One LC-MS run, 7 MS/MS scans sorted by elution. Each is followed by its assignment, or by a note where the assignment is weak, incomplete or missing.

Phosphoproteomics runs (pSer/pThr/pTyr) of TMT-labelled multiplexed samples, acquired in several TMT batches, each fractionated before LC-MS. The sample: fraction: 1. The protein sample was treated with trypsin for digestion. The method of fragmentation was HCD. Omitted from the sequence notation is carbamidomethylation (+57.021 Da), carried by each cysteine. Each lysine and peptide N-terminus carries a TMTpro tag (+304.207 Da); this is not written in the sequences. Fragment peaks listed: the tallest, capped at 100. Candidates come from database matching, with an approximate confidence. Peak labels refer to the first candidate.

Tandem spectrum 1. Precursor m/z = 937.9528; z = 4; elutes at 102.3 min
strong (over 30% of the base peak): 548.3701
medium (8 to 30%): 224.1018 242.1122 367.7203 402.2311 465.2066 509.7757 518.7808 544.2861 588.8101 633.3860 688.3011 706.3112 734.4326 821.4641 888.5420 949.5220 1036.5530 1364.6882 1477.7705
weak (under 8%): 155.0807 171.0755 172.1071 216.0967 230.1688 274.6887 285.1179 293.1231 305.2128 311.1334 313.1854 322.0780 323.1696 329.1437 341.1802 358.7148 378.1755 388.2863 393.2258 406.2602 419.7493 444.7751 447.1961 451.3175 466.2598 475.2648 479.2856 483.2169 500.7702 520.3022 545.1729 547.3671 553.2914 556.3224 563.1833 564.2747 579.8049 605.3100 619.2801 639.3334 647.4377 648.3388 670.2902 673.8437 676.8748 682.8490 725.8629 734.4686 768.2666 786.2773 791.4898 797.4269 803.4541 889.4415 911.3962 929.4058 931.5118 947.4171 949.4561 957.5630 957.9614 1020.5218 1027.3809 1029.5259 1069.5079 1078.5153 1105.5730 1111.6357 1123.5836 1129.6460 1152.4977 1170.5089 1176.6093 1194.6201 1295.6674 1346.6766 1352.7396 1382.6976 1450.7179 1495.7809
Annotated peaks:
- y1, 451.3175
- y2, 548.3701
- y2^2, 274.6887
- y3, 647.4377
- y4, 734.4686
- y5, 791.4898
- y6, 888.5420
- y6^2, 444.7751
- y9^2, 605.3100
- y12, 1450.7179
- y12^2, 725.8629
- b1, 406.2602
- b2, 520.3022
- b3, 633.3860
- b4, 734.4326
- b5, 821.4641
- b6, 949.5220
- b7, 1036.5530
- b8, 1123.5836
- b9, 1194.6201
- b10, 1295.6674
- b11, 1382.6976
- b12, 1495.7809
- y7-H3PO4, 957.5630
- y7-H3PO4^2, 479.2856
- y9-H3PO4, 1111.6357
- y9-H3PO4^2, 556.3224
- y12-H3PO4, 1352.7396
- y12-H3PO4^2, 676.8748
- y15-H3PO4^2, 797.4269
- y18-H3PO4^2, 957.9614
- y21-H3PO4^2, 1078.5153
- b5-H2O, 803.4541
- b6-H2O, 931.5118
- b8-H2O, 1105.5730
- b9-H2O, 1176.6093
- b11-H2O, 1364.6882
- b12-H2O, 1477.7705
- internal PG, 155.0807
- internal SQ, 216.0967
- internal PGS-H2O, 224.1018
- internal PGS, 242.1122
- internal PGS(ph), 322.0780
- internal SPGS, 329.1437
- internal PGSV, 341.1802
- internal PGSPGS, 483.2169
- internal PGSPGS(ph), 563.1833
- intact tag, 305.2128
Candidate: TNLTSQSSATSLPGSPGS(ph)PGSPGSPGS(ph)PGSVPK
Reliability: tentative, 60%
Could also be: TNLTSQSSATSLPGS(ph)PGSPGSPGSPGS(ph)PGSVPK (speculative, 20%); TNLTSQSSATSLPGSPGSPGS(ph)PGSPGS(ph)PGSVPK (speculative, 15%)
Precursor neutral mass: 3747.782 Da

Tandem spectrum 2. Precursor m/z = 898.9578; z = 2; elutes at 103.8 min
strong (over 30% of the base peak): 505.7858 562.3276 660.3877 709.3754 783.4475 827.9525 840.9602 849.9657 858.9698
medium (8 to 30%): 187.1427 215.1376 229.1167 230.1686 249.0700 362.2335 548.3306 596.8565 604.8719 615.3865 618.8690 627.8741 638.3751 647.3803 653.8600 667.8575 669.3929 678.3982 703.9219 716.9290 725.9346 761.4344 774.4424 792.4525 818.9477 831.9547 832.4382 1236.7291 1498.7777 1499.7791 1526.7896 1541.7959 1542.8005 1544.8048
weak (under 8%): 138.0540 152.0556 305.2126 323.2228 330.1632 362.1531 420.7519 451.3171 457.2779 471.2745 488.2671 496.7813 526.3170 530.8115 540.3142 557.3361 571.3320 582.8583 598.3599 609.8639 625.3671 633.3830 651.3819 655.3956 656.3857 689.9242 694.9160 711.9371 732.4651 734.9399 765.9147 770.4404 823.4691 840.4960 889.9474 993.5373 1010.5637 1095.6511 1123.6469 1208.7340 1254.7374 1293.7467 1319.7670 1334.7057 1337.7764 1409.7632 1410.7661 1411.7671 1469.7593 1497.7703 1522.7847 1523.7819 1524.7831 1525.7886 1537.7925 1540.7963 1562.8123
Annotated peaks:
- y2, 249.0700
- y3, 362.1531
- b1, 362.2335
- b3, 615.3865
- b5, 840.4960
- b6^2, 471.2745
- b9, 1334.7057
- b9^2, 667.8575
- b12^2, 832.4382
- b3-NH3, 598.3599
- b5-NH3, 823.4691
- b7-H3PO4, 1010.5637
- b7-H3PO4^2, 505.7858
- b8-H3PO4, 1123.6469
- b8-H3PO4^2, 562.3276
- b9-H3PO4, 1236.7291
- b9-H3PO4^2, 618.8690
- b10-H3PO4, 1337.7764
- b10-H3PO4^2, 669.3929
- b10-H2O^2, 709.3754
- b11-H3PO4^2, 725.9346
- b11-H2O^2, 765.9147
- b12-H3PO4^2, 783.4475
- precursor-H3PO4^2, 849.9657
- precursor-H2O^2, 889.9474
- internal TLD, 330.1632
- intact tag, 305.2126
Candidate: GPRPQTS(ph)LLTLDD
Reliability: firm, 98%
Mass error: -1.7 ppm
Share of listed intensity explained: 39%
Precursor neutral mass: 1795.901 Da
Order taken from the database: P2-R3, P4-Q5, S7-L9

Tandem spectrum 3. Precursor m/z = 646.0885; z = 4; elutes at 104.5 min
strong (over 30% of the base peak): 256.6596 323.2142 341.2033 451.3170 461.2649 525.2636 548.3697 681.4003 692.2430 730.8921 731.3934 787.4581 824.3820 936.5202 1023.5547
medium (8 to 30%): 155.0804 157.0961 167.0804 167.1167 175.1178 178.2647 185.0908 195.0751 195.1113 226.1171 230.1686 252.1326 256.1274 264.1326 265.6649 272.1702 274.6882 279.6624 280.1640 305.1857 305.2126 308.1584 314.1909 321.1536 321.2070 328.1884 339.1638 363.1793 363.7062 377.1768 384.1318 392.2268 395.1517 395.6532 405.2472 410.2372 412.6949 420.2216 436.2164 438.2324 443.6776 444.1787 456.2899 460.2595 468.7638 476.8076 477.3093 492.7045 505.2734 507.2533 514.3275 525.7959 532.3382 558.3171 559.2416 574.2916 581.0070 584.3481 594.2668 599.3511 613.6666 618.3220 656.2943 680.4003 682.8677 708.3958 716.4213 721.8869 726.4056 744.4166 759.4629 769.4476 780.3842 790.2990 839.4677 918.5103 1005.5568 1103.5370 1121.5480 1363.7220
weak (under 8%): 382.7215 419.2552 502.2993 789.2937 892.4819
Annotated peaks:
- y1, 175.1178
- y2, 272.1702
- y4, 456.2899
- y5, 584.3481
- y6, 681.4003
- y6^2, 341.2033
- y8, 839.4677
- y9, 936.5202
- y9^2, 468.7638
- y10, 1023.5547
- y14, 1363.7220
- y15^2, 730.8921
- b2, 559.2416
- b3, 656.2943
- b5, 824.3820
- b8, 1121.5480
- y7-H2O^2, 382.7215
- y9-H2O, 918.5103
- y15-H2O^2, 721.8869
- b2-H3PO4, 461.2649
- b3-H3PO4, 558.3171
- b5-H3PO4, 726.4056
- b8-H2O, 1103.5370
- internal PPG, 252.1326
- internal APS, 256.1274
- internal PPGS, 339.1638
- internal PQAL, 410.2372
- internal PPGSV, 438.2324
- internal PPGSVS, 525.2636
- intact tag, 305.2126
- y15^2 iso1, 731.3934
Candidate: SS(ph)PPAPSLPPGSVSPGTPQALPR
Reliability: fair, 65%
Could also be: S(ph)SPPAPSLPPGSVSPGTPQALPR (speculative, 35%)
Precursor neutral mass: 2580.325 Da

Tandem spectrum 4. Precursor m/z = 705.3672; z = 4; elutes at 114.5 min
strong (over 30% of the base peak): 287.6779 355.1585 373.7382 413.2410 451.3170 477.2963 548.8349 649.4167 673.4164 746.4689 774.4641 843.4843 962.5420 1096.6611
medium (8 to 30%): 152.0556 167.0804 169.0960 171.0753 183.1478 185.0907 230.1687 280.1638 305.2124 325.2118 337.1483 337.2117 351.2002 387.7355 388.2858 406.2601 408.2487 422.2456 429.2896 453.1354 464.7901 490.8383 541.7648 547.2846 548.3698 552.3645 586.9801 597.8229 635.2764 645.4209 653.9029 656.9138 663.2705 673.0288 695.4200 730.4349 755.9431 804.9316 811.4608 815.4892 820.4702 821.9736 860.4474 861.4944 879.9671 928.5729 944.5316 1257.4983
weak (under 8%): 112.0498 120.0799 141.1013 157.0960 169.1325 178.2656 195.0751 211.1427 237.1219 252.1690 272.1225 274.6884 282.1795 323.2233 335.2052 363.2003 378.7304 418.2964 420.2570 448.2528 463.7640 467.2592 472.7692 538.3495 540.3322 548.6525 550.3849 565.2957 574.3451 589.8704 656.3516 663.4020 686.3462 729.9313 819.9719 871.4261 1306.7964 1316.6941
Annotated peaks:
- y1, 451.3170
- y2, 552.3645
- y3, 649.4167
- y3^2, 325.2118
- y4, 746.4689
- y4^2, 373.7382
- y8^2, 597.8229
- b1, 406.2601
- b2, 477.2963
- b3, 574.3451
- b4, 673.4164
- b5, 774.4641
- b6, 861.4944
- b7, 962.5420
- y5-H3PO4, 815.4892
- y5-H3PO4^2, 408.2487
- y6-H3PO4, 928.5729
- y6-H3PO4^2, 464.7901
- y8-H3PO4, 1096.6611
- y8-H3PO4^2, 548.8349
- y10-H3PO4, 1306.7964
- y10-H3PO4^2, 653.9029
- y13-H2O^2, 871.4261
- y14-H3PO4^2, 879.9671
- b6-H2O, 843.4843
- b7-H2O, 944.5316
- b11-H3PO4, 1316.6941
- a4, 645.4209
- internal AP-CO, 141.1013
- internal PS-CO, 157.0960
- internal PS-H2O, 167.0804
- internal AP, 169.0960
- internal PI-CO, 183.1478
- internal PS, 185.0907
- internal PI, 211.1427
- internal PSS, 272.1225
- internal IPA, 282.1795
- internal PSST(ph), 453.1354
- internal PSST(ph)PI, 663.2705
- intact tag, 305.2124
Candidate: TAPVTSTPSST(ph)PIPALS(ph)PPTK
Reliability: tentative, 45%
Could also be: TAPVTSTPSS(ph)TPIPALS(ph)PPTK (speculative, 25%); TAPVTSTPS(ph)STPIPALS(ph)PPTK (speculative, 20%)
Precursor neutral mass: 2817.440 Da

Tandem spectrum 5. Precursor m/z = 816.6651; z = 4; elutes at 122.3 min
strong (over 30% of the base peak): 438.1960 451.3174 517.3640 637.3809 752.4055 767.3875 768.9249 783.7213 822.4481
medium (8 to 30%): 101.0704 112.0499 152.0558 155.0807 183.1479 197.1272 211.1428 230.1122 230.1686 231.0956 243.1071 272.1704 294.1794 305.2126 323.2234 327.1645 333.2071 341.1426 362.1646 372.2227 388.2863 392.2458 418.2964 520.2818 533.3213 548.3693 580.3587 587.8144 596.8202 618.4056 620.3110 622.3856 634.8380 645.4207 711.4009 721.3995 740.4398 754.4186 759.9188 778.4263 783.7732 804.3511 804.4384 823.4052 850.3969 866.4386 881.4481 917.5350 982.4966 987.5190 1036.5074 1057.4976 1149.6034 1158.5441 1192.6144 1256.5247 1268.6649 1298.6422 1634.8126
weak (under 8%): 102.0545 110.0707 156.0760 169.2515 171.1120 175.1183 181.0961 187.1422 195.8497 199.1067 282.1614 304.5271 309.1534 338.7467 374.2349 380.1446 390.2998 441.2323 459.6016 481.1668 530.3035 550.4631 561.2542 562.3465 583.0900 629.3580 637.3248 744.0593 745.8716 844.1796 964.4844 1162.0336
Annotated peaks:
- y1, 451.3174
- y2, 580.3587
- y3, 637.3809
- y4, 752.4055
- y5, 881.4481
- y5^2, 441.2323
- y6, 982.4966
- y8^2, 596.8202
- b1, 418.2964
- b2, 517.3640
- b8, 1268.6649
- b8^2, 634.8380
- b12, 1634.8126
- b13^2, 866.4386
- b17^2, 1036.5074
- y2-H2O, 562.3465
- y6-H2O, 964.4844
- y8-H2O^2, 587.8144
- b6-H3PO4, 917.5350
- b12-H3PO4^2, 768.9249
- b17-H3PO4^2, 987.5190
- a1, 390.2998
- internal PPGG, 309.1534
- internal PGGE, 341.1426
- internal PPGGE, 438.1960
- internal PRPPGD, 620.3110
- immonium E, 102.0545
- intact tag, 305.2126
Candidate: LVPFSS(ph)PRPPGDPPGGEPLTEDGEK
Reliability: fair, 70%
Could also be: LVPFS(ph)SPRPPGDPPGGEPLTEDGEK (speculative, 25%)
Precursor neutral mass: 3262.631 Da

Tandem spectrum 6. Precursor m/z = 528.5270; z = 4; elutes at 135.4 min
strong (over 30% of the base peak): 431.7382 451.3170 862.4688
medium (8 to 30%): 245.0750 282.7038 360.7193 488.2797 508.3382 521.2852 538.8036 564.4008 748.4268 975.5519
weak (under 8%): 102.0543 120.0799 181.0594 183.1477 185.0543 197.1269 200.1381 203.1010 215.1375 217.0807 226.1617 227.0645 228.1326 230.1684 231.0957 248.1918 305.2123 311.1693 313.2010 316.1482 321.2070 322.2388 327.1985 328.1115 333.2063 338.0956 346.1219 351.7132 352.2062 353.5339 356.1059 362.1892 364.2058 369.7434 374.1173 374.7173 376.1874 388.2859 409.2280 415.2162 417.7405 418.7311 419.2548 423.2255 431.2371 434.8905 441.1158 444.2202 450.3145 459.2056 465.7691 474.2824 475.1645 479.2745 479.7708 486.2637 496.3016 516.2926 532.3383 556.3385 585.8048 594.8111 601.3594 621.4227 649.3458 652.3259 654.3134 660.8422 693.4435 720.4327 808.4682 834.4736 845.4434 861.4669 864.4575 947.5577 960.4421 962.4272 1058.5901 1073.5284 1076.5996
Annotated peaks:
- y1, 451.3170
- y1^2, 226.1617
- y2, 564.4008
- y2^2, 282.7038
- y3, 693.4435
- y4, 808.4682
- b1, 419.2548
- b2, 532.3383
- b5, 960.4421
- b6, 1073.5284
- b3-H3PO4, 601.3594
- b4-H3PO4, 748.4268
- b5-H3PO4, 862.4688
- b6-H3PO4, 975.5519
- b7-H3PO4, 1076.5996
- internal IT-H2O, 197.1269
- internal NI-CO, 200.1381
- internal TE-CO, 203.1010
- internal IT, 215.1375
- internal ED-CO, 217.0807
- internal ED-H2O, 227.0645
- internal NI, 228.1326
- internal TE, 231.0957
- internal ED, 245.0750
- internal TED-H2O, 328.1115
- internal TED, 346.1219
- internal EDE-H2O, 356.1059
- internal EDE, 374.1173
- internal ITED, 459.2056
- internal TEDE, 475.1645
- immonium E, 102.0543
- immonium F, 120.0799
- intact tag, 305.2123
Candidate: NLS(ph)FNITEDELK
Reliability: firm, 99%
Mass error: -2.6 ppm
Share of listed intensity explained: 54%
Precursor neutral mass: 2110.079 Da
Order taken from the database: S3-N5, T7-E8

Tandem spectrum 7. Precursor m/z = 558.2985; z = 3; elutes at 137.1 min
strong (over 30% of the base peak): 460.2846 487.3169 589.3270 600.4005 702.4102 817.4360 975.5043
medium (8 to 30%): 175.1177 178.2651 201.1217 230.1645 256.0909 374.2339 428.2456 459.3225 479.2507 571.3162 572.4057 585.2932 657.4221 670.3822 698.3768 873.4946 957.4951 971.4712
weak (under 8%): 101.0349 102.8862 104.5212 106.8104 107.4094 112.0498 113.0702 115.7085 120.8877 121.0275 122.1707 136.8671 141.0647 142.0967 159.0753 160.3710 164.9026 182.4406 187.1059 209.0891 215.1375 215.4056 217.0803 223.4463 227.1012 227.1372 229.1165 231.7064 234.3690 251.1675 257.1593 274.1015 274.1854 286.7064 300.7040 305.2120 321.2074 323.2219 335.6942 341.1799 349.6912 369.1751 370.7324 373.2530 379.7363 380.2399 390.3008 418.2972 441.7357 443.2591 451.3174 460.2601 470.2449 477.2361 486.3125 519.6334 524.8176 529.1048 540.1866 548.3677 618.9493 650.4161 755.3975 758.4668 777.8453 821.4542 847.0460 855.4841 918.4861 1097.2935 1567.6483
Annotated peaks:
- y1, 175.1177
- y2, 274.1854
- y3, 373.2530
- y4, 460.2846
- y5, 589.3270
- y6, 702.4102
- y7, 817.4360
- y8, 918.4861
- y9, 975.5043
- b2, 585.2932
- b3, 698.3768
- b4, 755.3975
- b6, 971.4712
- y2-NH3, 257.1593
- y4-NH3, 443.2591
- y5-H2O, 571.3162
- y9-H2O, 957.4951
- y9-H2O^2, 479.2507
- b2-H3PO4, 487.3169
- b3-H3PO4, 600.4005
- b4-H3PO4, 657.4221
- b5-H3PO4, 758.4668
- b6-H3PO4, 873.4946
- a3, 670.3822
- internal GT-H2O, 141.0647
- internal GT, 159.0753
- internal SV, 187.1059
- internal DL-CO, 201.1217
- internal TD, 217.0803
- internal DL, 229.1165
- internal GTD-H2O, 256.0909
- internal GTD, 274.1015
- intact tag, 305.2120
Candidate: S(ph)LLGTDLESVVR
Reliability: firm, 99%
Mass error: -1.9 ppm
Share of listed intensity explained: 71%
Precursor neutral mass: 1671.874 Da
Order taken from the database: S1-L2